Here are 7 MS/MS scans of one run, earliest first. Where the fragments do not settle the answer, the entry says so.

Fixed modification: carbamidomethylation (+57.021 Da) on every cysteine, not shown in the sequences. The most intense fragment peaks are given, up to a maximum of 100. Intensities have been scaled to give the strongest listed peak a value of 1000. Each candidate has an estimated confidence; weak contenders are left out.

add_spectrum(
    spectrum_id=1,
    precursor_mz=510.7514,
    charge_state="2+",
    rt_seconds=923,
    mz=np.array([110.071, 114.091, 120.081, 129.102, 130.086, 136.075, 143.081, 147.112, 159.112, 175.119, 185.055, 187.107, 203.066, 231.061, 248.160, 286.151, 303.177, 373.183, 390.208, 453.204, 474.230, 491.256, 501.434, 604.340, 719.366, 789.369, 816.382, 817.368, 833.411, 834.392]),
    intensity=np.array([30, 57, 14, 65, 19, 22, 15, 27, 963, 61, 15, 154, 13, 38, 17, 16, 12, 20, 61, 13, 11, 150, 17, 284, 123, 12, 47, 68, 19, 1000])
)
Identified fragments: 834.392: y7, 159.112: a2, 604.340: y5, 187.107: b2, 491.256: y4, 719.366: y6, 817.368: y7-NH3, 175.119: y1, 390.208: y3, 816.382: y7-H2O, 231.061: internal N[Deamidated]D, 373.183: y3-NH3, 286.151: y2-NH3, 203.066: internal N[Deamidated]D-CO, 303.177: y2, 474.230: y4-NH3
Best match: SVN[Deamidated]DLTSQR
P(correct): 99%
Backbone bonds with an ion: 7 of 8
Source protein: Myosin-7 (MYH7, P12883)

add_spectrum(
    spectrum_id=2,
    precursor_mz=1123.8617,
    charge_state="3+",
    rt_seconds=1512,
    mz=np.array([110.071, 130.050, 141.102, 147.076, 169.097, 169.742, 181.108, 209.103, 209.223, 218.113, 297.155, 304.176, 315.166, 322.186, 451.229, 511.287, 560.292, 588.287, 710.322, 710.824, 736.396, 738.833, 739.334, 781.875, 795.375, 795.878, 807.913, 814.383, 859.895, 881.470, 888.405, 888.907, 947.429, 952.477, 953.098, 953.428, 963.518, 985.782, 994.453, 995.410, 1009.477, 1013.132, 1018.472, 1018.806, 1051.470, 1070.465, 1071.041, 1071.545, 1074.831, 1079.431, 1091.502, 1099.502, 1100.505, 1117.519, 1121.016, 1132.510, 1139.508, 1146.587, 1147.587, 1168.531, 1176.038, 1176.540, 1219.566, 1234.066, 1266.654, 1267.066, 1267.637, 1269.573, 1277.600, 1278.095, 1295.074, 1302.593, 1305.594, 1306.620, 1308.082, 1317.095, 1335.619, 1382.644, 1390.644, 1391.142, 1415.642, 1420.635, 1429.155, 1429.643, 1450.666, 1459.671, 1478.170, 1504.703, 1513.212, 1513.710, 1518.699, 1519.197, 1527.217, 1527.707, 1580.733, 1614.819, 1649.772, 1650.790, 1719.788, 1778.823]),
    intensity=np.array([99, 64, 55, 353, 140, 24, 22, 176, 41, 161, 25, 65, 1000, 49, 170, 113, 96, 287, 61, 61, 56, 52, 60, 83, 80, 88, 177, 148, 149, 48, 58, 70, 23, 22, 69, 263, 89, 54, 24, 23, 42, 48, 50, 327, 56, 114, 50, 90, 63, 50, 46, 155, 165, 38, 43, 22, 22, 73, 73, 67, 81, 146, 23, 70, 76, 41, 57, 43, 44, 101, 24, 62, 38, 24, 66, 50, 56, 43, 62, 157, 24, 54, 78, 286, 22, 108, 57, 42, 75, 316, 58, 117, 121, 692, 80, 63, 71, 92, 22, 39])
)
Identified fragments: 315.166: y3, 1527.707: b29++ isotope, 147.076: y1, 588.287: b5, 209.103: b2, 451.229: b4, 218.113: y2, 1391.142: y27++ isotope, 859.895: b16++, 814.383: b7, 169.097: internal PA, 1527.217: b29++, 1519.197: b29-NH3++ isotope, 511.287: y5, 1278.095: y25++ isotope, 110.071: Imm-H, 560.292: a5, 795.878: b15++ isotope, 795.375: b15++, 1429.155: b27++, 1649.772: y16, 888.907: b17++ isotope, 1168.531: b11, 1308.082: b25-NH3++, 304.176: b3-H2O, 130.050: y1-NH3, 1390.644: y27++, 710.824: b13++ isotope, 710.322: b13++, 739.334: b14++ isotope, 1518.699: b29-NH3++, 888.405: b17++, 1051.470: b20++, 736.396: y7, 141.102: internal PA-CO, 1420.635: b27-NH3++, 738.833: b14++, 322.186: b3, 1277.600: y25++, 1778.823: y17, 1117.519: parent-NH3+++, 1305.594: b12, 297.155: y3-H2O, 181.108: a2, 1450.666: y28-NH3++
Best match: HALEHPEPGAEHNGLEGPNDSGRETPQPVPAQ via the M+2 peak
P(correct): 95%
Backbone bonds with an ion: 18 of 31
Source protein: Ankyrin repeat domain-containing protein 2 (ANKRD2, Q9GZV1)

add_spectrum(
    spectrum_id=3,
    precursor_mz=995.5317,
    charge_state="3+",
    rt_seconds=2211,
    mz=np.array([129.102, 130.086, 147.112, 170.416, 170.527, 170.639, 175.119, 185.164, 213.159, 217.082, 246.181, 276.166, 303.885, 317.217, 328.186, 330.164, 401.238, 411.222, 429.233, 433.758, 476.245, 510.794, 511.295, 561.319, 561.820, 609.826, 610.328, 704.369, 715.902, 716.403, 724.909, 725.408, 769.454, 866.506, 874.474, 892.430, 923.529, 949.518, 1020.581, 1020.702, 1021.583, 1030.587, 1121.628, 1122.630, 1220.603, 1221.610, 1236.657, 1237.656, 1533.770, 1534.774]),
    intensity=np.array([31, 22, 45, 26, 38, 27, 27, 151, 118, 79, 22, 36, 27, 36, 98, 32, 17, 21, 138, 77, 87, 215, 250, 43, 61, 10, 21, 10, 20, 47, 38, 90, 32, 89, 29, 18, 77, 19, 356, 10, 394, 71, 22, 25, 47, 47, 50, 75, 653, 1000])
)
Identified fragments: 1021.583: y10 isotope, 1020.581: y10, 511.295: y10++ isotope, 510.794: y10++, 429.233: internal VLDT, 328.186: internal VLD, 866.506: y8, 923.529: y9, 433.758: y8++, 1237.656: y12 isotope, 1236.657: y12, 147.112: y1, 561.319: y11++, 724.909: y14++, 317.217: y3, 769.454: y7, 330.164: a3, 129.102: y1-H2O, 1122.630: y11 isotope, 1121.628: y11, 246.181: y2, 130.086: y1-NH3, 715.902: y14-H2O++, 609.826: y12-H2O++
Best match: LEN[Deamidated]SSGSKSAFVTVKVLDTPGPPQNLAVK
P(correct): 60%
Alternative assignments: LENSSGSKSAFVTVKVLDTPGPPQNLAVK via the M+1 peak (30%)
Source protein: Titin (TTN, Q8WZ42)

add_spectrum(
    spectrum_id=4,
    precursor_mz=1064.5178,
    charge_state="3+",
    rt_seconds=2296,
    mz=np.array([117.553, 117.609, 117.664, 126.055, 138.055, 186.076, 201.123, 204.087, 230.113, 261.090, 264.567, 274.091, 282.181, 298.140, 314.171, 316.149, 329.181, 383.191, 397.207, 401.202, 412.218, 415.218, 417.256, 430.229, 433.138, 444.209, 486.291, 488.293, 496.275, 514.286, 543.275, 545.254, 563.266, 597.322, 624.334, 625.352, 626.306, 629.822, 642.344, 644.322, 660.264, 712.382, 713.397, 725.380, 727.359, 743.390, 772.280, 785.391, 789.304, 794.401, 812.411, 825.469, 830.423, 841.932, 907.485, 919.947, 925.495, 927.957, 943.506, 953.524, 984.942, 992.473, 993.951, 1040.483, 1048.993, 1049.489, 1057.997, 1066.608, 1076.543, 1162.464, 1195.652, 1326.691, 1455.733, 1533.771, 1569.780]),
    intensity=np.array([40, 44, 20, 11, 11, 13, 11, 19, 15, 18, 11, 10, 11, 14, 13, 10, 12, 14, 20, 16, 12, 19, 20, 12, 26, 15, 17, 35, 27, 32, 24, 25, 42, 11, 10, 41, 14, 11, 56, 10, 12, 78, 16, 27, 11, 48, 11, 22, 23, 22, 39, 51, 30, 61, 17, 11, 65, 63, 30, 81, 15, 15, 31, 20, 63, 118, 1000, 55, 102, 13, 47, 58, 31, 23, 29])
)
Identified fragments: 433.138: b4, 789.304: b7, 261.090: b2, 1162.464: b10, 660.264: b6, 772.280: b7-NH3
Best match: MEGDLNEMEIQLNHANRMAAEALRNYR via the M+2 peak
P(correct): 50%

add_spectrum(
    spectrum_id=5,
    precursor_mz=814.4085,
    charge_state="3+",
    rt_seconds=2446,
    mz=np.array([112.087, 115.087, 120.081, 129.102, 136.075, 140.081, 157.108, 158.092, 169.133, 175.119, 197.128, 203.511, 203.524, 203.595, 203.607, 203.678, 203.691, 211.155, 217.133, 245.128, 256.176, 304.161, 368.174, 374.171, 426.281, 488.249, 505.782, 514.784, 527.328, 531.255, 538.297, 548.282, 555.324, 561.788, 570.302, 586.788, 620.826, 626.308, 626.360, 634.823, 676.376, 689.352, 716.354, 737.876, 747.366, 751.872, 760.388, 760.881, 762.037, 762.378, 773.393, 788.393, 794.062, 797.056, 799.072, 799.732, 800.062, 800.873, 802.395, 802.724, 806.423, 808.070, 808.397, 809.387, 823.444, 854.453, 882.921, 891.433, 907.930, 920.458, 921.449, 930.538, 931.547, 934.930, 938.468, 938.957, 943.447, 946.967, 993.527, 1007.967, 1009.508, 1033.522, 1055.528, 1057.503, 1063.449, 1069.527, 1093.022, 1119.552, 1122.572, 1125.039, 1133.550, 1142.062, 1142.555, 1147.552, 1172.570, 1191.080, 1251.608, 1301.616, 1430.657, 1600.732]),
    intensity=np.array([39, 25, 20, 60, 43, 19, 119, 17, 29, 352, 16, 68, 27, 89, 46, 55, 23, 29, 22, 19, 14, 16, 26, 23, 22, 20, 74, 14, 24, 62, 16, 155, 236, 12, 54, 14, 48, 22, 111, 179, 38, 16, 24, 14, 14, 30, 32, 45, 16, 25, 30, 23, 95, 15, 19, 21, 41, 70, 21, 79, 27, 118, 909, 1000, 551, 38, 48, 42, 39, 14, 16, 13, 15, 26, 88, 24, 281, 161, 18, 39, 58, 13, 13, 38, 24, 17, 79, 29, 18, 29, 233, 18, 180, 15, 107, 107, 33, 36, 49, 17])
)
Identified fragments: 809.387: b14++, 808.397: parent-NH3+++, 823.444: y6, 175.119: y1, 943.447: y15++, 555.324: b5, 1133.550: b19++, 1142.555: y19++, 634.823: b11++, 946.967: b16++, 548.282: y4, 157.108: y1-H2O, 808.070: parent-H2O+++, 626.360: b6, 1172.570: y9, 938.468: y7, 1093.022: y18++, 505.782: b9++, 800.873: b14-NH3++, 531.255: y4-NH3, 1009.508: y8, 570.302: b10++, 1430.657: y11, 882.921: b15++, 136.075: Imm-Y, 112.087: Imm-R-NH3, 1007.967: y16++, 907.930: y14++, 854.453: b8, 1057.503: y17++, 676.376: y5, 1301.616: y10, 1251.608: b11-NH3, 751.872: b13++, 1125.039: b19-NH3++, 806.423: y6-NH3, 934.930: y15-NH3++, 762.378: y19+++ isotope, 716.354: b12++, 527.328: a5, 374.171: internal PFE, 217.133: internal PF-CO, 426.281: b4, 626.308: b11-NH3++, 488.249: internal DFKP, 120.081: b2-NH3++, 245.128: internal PF, 1122.572: b10-NH3, 993.527: b9-NH3, 1600.732: b14-NH3, 158.092: y1-NH3, 304.161: y2, 538.297: b5-NH3, 921.449: y7-NH3, 762.037: y19+++, 586.788: y9++, 920.458: y7-H2O, 256.176: b2, 561.788: b10-NH3++
Best match: RVAVEAPMREEYADFKPFER via the M+1 peak
P(correct): 99%
Backbone bonds with an ion: 17 of 19
Source protein: Reticulon-4 (RTN4, Q9NQC3)

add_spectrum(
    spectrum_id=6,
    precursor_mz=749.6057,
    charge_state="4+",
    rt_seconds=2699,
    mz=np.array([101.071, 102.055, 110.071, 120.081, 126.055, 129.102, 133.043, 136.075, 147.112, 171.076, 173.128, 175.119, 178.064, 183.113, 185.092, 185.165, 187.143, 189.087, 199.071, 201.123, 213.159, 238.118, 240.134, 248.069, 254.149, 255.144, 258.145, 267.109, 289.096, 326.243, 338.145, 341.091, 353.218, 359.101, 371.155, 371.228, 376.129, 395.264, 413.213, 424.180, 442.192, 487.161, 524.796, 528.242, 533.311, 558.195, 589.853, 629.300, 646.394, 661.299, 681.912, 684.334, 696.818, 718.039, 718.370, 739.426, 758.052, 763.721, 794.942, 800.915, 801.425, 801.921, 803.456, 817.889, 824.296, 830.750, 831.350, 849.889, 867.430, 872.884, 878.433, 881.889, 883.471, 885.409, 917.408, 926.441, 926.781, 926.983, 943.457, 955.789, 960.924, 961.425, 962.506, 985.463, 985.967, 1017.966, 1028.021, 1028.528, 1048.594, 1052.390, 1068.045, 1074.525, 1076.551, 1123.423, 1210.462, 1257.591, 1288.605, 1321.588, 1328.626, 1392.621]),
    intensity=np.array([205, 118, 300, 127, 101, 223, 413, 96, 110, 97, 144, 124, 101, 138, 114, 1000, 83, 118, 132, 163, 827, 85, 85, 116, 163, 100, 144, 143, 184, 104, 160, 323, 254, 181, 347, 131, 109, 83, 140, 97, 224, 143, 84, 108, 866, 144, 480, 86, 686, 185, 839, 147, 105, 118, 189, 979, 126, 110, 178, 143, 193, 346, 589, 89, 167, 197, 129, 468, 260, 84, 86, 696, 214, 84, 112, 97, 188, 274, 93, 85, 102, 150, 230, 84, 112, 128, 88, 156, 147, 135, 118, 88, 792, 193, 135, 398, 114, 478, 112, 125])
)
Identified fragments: 739.426: y14++, 533.311: y10++, 681.912: y13++, 1076.551: y20++, 646.394: y12++, 803.456: y15++, 589.853: y11++, 133.043: Imm-C(cam), 110.071: Imm-H, 926.983: y17++, 962.506: y18++, 883.471: y16++, 101.071: Imm-Q, 1123.423: b10-H2O, 718.370: y20+++ isotope, 926.781: y25+++ isotope, 289.096: internal CQ, 359.101: b3-H2O, 794.942: y15-NH3++, 824.296: b7-H2O, 338.145: internal AEH, 1028.528: y19++ isotope, 1048.594: y10-NH3, 558.195: b5-H2O, 267.109: internal EH, 487.161: b4-H2O, 1210.462: b11-H2O, 1052.390: b9-H2O, 199.071: b2-H2O, 175.119: y1, 102.055: a1, 189.087: a2, 1068.045: y20-NH3++, 718.039: y20+++, 248.069: internal SC, 763.721: y21+++, 376.129: internal SCQ, 255.144: y2-NH3, 926.441: y25+++, 1028.021: y19++, 524.796: y10-NH3++, 395.264: internal ALLP
Best match: ESCQAEHPMASCQDALLPARELGGIPR via the M+2 peak
P(correct): 99%
Backbone bonds with an ion: 14 of 26
Source protein: Transforming acidic coiled-coil-containing protein 2 (TACC2, O95359)

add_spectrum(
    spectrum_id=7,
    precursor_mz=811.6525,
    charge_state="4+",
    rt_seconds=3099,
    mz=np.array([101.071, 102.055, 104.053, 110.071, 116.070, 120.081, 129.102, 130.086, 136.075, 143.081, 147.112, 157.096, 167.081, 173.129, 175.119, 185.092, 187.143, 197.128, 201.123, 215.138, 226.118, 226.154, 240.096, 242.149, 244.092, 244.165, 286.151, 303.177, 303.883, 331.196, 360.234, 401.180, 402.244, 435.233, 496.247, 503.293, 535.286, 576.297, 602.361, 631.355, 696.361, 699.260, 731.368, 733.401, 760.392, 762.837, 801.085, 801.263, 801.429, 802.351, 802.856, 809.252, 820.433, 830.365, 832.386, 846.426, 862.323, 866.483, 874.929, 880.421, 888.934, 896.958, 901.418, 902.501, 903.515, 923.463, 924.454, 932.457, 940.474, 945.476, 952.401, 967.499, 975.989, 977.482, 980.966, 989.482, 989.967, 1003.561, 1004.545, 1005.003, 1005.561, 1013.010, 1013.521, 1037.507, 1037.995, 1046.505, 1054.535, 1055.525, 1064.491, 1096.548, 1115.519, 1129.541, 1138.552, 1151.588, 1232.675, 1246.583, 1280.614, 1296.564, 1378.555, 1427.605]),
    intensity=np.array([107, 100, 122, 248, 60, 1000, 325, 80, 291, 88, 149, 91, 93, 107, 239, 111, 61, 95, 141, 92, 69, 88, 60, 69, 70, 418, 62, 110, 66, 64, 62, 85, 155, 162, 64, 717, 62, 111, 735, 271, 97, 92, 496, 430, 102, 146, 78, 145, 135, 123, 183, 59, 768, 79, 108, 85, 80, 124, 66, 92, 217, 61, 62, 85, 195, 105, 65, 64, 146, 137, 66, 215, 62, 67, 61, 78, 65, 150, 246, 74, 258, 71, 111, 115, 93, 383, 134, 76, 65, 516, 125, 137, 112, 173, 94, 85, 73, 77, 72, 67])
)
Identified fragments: 120.081: Imm-F, 820.433: y7, 602.361: y5, 503.293: y4, 733.401: y6, 1046.505: b18++, 136.075: Imm-Y, 175.119: y1, 888.934: b15++, 967.499: y8, 1151.588: y10, 402.244: y3, 201.123: b2, 1129.541: b20-H2O++, 945.476: b16++, 1054.535: y9, 1115.519: b10, 104.053: Imm-M, 1037.507: y9-NH3, 1138.552: b20++, 185.092: internal PS, 576.297: y10++, 303.177: y2, 832.386: b14++, 101.071: Imm-Q, 173.129: a2, 102.055: Imm-E, 167.081: internal PS-H2O, 1037.995: b18-NH3++, 880.421: b15-NH3++, 157.096: internal PS-CO, 1246.583: b22-H2O++, 1055.525: y18-H2O++, 244.092: internal DQ, 286.151: y2-NH3
Best match: LSDQDEEGKIKQEYIISDPSFSMVTVQR via the M+1 peak
P(correct): 99%
Backbone bonds with an ion: 15 of 27
Source protein: Cardiomyopathy-associated protein 5 (CMYA5, Q8N3K9)

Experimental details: Sampled organism(s): Homo sapiens. Experimental condition: material: right atrium biopsy; clinical group: mitral valve regurgitation; fraction: 3. Proteolysis: trypsin. Acquired on Q Exactive with HCD.